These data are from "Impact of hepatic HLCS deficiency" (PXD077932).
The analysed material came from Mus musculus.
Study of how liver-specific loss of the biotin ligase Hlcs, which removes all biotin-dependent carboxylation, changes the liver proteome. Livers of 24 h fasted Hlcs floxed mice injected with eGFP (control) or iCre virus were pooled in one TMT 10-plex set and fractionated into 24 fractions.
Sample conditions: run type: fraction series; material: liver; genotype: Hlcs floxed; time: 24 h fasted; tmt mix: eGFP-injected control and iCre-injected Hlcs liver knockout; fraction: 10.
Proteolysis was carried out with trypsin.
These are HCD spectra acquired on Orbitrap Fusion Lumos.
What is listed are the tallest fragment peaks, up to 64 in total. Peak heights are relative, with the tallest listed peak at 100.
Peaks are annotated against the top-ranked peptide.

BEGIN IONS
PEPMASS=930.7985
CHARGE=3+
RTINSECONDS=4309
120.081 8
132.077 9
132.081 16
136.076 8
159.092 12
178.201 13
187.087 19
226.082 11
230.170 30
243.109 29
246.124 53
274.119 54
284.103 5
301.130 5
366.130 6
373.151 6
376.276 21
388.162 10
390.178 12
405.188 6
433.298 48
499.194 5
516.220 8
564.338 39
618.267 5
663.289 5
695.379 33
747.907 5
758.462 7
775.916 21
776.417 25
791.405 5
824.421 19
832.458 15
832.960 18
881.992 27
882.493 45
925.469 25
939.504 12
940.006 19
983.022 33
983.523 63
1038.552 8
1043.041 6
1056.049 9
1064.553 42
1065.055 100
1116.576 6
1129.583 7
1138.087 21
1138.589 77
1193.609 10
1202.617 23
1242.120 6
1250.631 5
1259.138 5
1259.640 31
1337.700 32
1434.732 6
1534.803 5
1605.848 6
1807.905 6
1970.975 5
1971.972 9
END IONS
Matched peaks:
| m/z | ion |
|---|---|
| 120.081 | Imm-F |
| 136.076 | Imm-Y |
| 159.092 | Imm-W |
| 230.170 | cleaved tag |
| 243.109 | NQ internal |
| 246.124 | a(2) |
| 274.119 | b(2) |
| 301.130 | WN internal |
| 366.130 | YSD internal |
| 376.276 | y(1) |
| 388.162 | b(3) |
| 390.178 | NQF internal |
| 433.298 | y(2) |
| 499.194 | b(4)-NH3 |
| 516.220 | b(4) |
| 564.338 | y(3) |
| 663.289 | b(5) |
| 695.379 | y(4) |
| 775.916 | y(12)++ |
| 776.417 | y(12)++ isotope |
| 824.421 | y(5) |
| 832.458 | y(13)++ |
| 832.960 | y(13)++ isotope |
| 881.992 | y(14)++ |
| 882.493 | y(14)++ isotope |
| 925.469 | y(6) |
| 939.504 | y(15)++ |
| 940.006 | y(15)++ isotope |
| 983.022 | y(16)++ |
| 983.523 | y(16)++ isotope |
| 1038.552 | y(7) |
| 1056.049 | y(17)-NH3++ |
| 1064.553 | y(17)++ |
| 1065.055 | y(17)++ isotope |
| 1129.583 | y(18)-NH3++ |
| 1138.087 | y(18)++ |
| 1193.609 | y(19)-NH3++ |
| 1250.631 | y(20)-NH3++ |
| 1259.138 | y(20)++ |
| 1337.700 | y(10) |
Possible identities:
* SWNQFYSDVLGRPTTLTEMMGK[+229.1629] | 99%
Calculated monoisotopic mass: 2789.3720 Da
Measured neutral mass: 2789.374 Da